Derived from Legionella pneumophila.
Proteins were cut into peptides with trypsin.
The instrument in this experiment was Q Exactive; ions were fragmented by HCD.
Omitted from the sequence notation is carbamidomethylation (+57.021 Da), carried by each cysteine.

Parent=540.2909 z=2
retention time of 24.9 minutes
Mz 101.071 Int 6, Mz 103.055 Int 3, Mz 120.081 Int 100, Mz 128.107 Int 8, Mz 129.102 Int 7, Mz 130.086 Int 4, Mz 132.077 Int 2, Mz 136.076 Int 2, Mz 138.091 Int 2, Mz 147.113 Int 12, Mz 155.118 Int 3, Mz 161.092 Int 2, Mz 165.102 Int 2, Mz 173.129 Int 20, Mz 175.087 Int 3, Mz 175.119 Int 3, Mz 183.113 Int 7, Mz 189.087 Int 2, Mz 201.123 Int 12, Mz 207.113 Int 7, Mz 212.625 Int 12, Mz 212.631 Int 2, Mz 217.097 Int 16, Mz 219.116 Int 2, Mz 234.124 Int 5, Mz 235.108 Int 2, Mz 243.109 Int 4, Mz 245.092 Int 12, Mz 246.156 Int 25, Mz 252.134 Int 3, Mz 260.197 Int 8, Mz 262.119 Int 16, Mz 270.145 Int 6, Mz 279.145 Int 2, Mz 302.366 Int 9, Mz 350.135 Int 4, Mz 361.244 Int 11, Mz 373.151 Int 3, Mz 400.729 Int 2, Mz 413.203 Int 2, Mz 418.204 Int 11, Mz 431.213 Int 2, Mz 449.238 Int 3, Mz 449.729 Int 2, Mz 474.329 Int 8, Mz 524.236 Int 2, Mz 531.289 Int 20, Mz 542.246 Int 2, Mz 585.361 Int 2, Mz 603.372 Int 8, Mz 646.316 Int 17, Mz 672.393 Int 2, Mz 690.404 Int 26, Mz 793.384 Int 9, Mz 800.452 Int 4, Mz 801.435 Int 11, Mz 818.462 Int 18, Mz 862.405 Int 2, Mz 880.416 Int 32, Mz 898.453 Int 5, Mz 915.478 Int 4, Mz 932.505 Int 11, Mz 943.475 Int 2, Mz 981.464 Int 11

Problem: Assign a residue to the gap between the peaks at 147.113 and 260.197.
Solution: Delta = 113.084; match: leucine or isoleucine (L/I) (residue mass 113.084).

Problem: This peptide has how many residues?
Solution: Length: 9 residues.

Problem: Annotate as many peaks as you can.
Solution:
ion	m/z
y1	147.113
y2	260.197
y3	361.244
y4	474.329
y5	603.372
y6	690.404
y7	818.462
y8	932.505
b2	262.119
y1-H2O	129.102
y1-NH3	130.086
y5-H2O	585.361
y6-H2O	672.393
y7-H2O	800.452
y7-NH3	801.435
y7-H2O^2	400.729
y8-NH3	915.478
b2-NH3	245.092
b3-NH3	373.151
a2	234.124
precursor-H2O^2	531.289
int(NQ)	243.109
int(SELT)	431.213
imm Q	101.071
imm F	120.081

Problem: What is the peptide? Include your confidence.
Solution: {"FNQSELTLK": "confident"}
Probably mixed in: VTSFDIGDAR (2+, m/z 540.77): y1 175.119, b2 201.123, y2 246.156, y4 418.204, y6 646.316, y7 793.384, y8 880.416, y9 981.464